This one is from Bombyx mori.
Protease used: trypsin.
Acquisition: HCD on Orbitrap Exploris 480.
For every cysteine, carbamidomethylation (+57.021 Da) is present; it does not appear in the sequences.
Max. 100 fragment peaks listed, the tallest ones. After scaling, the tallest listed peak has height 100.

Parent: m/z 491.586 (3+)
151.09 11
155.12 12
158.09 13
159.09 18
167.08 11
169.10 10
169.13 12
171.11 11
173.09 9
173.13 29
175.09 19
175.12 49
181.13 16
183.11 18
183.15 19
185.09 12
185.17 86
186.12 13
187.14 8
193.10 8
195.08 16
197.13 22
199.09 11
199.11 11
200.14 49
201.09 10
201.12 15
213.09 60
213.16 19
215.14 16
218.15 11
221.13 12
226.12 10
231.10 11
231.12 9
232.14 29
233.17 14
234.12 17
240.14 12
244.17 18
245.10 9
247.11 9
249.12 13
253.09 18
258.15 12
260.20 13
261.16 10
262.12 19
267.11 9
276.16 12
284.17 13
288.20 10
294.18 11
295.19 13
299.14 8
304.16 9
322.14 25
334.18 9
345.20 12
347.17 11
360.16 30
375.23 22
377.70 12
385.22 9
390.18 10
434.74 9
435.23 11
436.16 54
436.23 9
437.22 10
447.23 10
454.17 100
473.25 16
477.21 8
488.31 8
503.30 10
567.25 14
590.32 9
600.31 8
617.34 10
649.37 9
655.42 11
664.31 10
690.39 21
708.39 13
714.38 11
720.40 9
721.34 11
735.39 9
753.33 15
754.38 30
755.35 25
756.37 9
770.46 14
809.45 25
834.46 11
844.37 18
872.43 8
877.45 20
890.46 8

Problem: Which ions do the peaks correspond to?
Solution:
- 253.09: b2
- 258.15: y2-18
- 267.11: b6-18^2
- 276.16: y2
- 375.23: y3
- 436.16: b5-18
- 454.17: b5
- 488.31: y4
- 664.31: b7
- 690.39: y6-18
- 708.39: y6
- 809.45: y7

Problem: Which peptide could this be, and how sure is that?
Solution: HDGGSPITGYIVEK (confidence 99%)

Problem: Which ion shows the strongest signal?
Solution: m/z 454.17 is due to b5, that is, the first 5 residues (HDGGS), charge 1+.

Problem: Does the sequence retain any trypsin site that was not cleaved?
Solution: Count: 0.